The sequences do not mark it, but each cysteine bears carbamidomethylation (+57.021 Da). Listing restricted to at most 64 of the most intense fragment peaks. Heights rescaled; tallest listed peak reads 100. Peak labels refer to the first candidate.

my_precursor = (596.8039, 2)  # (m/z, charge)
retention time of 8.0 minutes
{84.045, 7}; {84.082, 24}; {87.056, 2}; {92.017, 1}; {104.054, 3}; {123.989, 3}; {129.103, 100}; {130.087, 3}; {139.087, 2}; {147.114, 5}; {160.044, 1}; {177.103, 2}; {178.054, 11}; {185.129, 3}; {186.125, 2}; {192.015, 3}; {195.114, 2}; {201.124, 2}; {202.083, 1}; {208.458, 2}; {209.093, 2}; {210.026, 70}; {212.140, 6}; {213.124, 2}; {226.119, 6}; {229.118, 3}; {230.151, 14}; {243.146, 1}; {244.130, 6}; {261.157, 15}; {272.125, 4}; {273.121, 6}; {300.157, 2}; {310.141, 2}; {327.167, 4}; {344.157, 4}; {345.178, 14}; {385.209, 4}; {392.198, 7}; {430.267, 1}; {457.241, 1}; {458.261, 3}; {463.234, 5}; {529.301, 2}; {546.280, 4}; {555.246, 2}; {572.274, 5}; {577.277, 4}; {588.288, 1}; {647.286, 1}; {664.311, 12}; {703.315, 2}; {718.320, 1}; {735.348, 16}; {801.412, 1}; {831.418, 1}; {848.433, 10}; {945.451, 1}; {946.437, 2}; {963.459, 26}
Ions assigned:
  84.082 Imm-K-NH3
  87.056 Imm-N
  104.054 Imm-M
  129.103 y1-H2O
  130.087 y1-NH3
  147.114 y1
  212.140 b2-H2O
  213.124 b2-NH3
  230.151 b2
  243.146 y2-H2O
  244.130 y2-NH3
  261.157 y2
  273.121 internal ASN
  300.157 b6-NH3^2
  327.167 b3-H2O
  344.157 internal ASNA
  345.178 b3
  392.198 y3
  430.267 a4
  458.261 b4
  463.234 y4
  529.301 b5
  546.280 y10^2
  577.277 y5
  588.288 precursor-NH3^2
  647.286 y6-NH3
  664.311 y6
  718.320 y7-NH3
  735.348 y7
  801.412 b8
  848.433 y8
  945.451 y9-H2O
  946.437 y9-NH3
  963.459 y9
Assignment: TKDLASNAMNK (99%)
Modified residues: none
Molecular formula: C48H85N15O18S
Precursor error: +1.2 ppm
Explained intensity: 68%
Bonds covered: 10 of 10
Order not shown by the fragments: none

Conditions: Proteolysis was carried out with trypsin. The instrument in this experiment was Q Exactive HF; ions were fragmented by HCD.